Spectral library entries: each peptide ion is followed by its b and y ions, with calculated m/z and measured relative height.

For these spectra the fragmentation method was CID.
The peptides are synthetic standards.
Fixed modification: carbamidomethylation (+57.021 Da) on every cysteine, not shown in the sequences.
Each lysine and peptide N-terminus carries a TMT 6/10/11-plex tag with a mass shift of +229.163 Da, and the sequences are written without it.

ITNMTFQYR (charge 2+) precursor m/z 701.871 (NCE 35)
343.254: 100% "b1"
790.433: 100% "b5"
1060.488: 75% "y8"
558.345: 53% "b3"
689.385: 47% "b4"
1065.560: 47% "b7"
937.501: 38% "b6"
444.302: 31% "b2"
714.357: 31% "y5"
613.309: 25% "y4"
959.440: 22% "y7"
1228.623: 22% "b8"
338.182: 19% "y2"
845.397: 19% "y6"
466.241: 9% "y3"
530.748: 6% "y8^2"

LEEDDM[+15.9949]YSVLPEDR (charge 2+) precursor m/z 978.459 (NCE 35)
831.393: 100% "b5"
716.366: 58% "b4"
516.241: 50% "y4"
1125.525: 50% "y9"
1440.677: 50% "b10"
1240.551: 33% "y10"
1781.799: 25% "b13"
629.325: 17% "y5"
815.426: 17% "y7"
1327.593: 17% "b9"
601.339: 8% "b3"
1484.621: 8% "y12"

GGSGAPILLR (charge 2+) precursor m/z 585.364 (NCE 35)
559.304: 100% "b5"
769.441: 100% "b7"
882.525: 89% "b8"
995.609: 56% "b9"
883.536: 50% "y9"
175.119: 20% "y1"
611.424: 20% "y5"
739.482: 18% "y7"
488.267: 14% "b4"
431.245: 10% "b3"
826.515: 10% "y8"
656.357: 8% "b6"
287.192: 7% "b1"
682.461: 7% "y6"
288.203: 6% "y2"
344.213: 6% "b2"
401.287: 6% "y3"
442.272: 5% "y9^2"
514.371: 1% "y4"

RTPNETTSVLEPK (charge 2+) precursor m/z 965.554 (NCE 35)
473.328: 100% "y2"
1457.780: 77% "b11"
1328.737: 18% "b10"
827.457: 15% "b5"
1103.651: 12% "y8"
376.276: 11% "y1"
584.372: 11% "b3"
715.455: 10% "y4"
729.393: 10% "b11^2"
1215.653: 9% "b9"
901.556: 8% "y6"
602.371: 7% "y3"
1443.789: 6% "y11"
386.271: 5% "b1"
608.330: 4% "b9^2"
664.872: 4% "b10^2"
698.415: 4% "b4"
814.524: 4% "y5"
1544.837: 4% "y12"
558.796: 3% "b8^2"
777.920: 3% "b12^2"
1002.603: 3% "y7"
1116.585: 3% "b8"
487.319: 2% "b2"
928.505: 2% "b6"
1029.553: 2% "b7"
1232.694: 2% "y9"
1346.736: 1% "y10"
1554.833: 1% "b12"

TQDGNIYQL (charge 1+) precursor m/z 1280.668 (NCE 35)
1149.574: 100% "b8"
1021.515: 86% "b7"
574.303: 74% "b3"
858.452: 73% "b6"
745.368: 62% "b5"
459.276: 6% "b2"
631.325: 5% "b4"
950.458: 2% "y8"

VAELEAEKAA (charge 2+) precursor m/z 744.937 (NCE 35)
664.895: 100% "b8^2"
700.414: 89% "b9^2"
1160.636: 68% "y9"
529.318: 64% "b3"
718.430: 51% "y5"
771.445: 51% "b5"
960.556: 50% "y7"
971.525: 41% "b7"
847.472: 40% "y6"
518.350: 38% "y3"
329.239: 35% "b1"
642.402: 35% "b4"
1089.599: 28% "y8"
647.393: 23% "y4"
842.482: 23% "b6"
400.276: 21% "b2"
545.303: 2% "y8^2"
580.822: 2% "y9^2"